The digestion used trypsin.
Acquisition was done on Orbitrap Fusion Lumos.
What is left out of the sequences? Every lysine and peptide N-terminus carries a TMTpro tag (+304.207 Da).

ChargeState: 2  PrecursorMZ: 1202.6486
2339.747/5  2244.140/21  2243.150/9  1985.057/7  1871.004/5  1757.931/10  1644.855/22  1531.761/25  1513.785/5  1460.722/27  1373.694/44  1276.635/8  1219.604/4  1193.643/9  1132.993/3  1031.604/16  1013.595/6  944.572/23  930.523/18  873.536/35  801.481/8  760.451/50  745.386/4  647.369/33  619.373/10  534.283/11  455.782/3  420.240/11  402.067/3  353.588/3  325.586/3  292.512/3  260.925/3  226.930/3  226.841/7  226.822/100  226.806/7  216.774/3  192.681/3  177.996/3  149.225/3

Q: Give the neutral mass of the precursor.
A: The value is 2403.283 Da, the product of (m/z − 1.00728) and 2.

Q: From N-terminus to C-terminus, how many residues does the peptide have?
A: It has 20 residues.

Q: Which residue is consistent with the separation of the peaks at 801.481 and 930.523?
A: Gap of 129.042 observed, consistent with residue mass 129.043 for glutamate (E).

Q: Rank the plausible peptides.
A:
  DNLLLASPGSSDEALSEILR (99%)

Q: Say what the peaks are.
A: b1 420.24, b2 534.28, a3 619.37, b3 647.37, b4 760.45, y7 801.48, b5 873.54, y8 930.52, b6 944.57, b7-H2O 1013.60, b7 1031.60, precursor-H2O++ 1193.64, y11 1219.60, y12 1276.64, y13 1373.69, y14 1460.72, y15 1531.76, y16 1644.86, y17 1757.93, y18 1871.00, y19 1985.06